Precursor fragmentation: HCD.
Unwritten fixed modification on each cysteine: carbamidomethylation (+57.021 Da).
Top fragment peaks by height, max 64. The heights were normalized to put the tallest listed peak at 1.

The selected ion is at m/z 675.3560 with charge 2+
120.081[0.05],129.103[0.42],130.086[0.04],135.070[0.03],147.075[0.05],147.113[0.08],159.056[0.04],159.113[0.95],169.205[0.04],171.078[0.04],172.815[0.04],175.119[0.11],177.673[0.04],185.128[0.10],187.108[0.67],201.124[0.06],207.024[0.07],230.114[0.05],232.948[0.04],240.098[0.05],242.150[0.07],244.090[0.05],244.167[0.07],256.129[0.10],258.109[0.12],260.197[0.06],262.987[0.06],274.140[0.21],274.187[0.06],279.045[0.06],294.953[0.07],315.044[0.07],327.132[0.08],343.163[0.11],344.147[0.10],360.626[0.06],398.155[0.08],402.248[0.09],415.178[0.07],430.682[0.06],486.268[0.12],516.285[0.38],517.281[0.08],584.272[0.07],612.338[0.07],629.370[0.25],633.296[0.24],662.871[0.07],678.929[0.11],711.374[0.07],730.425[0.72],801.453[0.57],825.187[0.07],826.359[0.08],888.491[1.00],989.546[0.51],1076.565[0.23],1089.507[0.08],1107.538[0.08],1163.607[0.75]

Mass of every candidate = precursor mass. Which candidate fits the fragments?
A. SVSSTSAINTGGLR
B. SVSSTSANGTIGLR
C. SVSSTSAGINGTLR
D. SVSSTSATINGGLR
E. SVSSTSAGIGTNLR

The answer is SVSSTSATINGGLR, option D. Matches among the b and y ions: 10 for A, 9 for B, 9 for C, 12 for D and 10 for E.

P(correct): 0.99
Explained peaks: 175.119 y1 +R, 402.248 y4 +GGL, 516.285 y5 +N, 629.370 y6 +I, 730.425 y7 +T, 801.453 y8 +A, 888.491 y9 +S, 989.546 y10 +T, 1076.565 y11 +S, 1163.607 y12 +S, 187.108 b2 +SV, 274.140 b3 +S, 612.338 y6-NH3, 486.268 y10-H2O 2+, 256.129 b3-H2O, 343.163 b4-H2O, 159.113 a2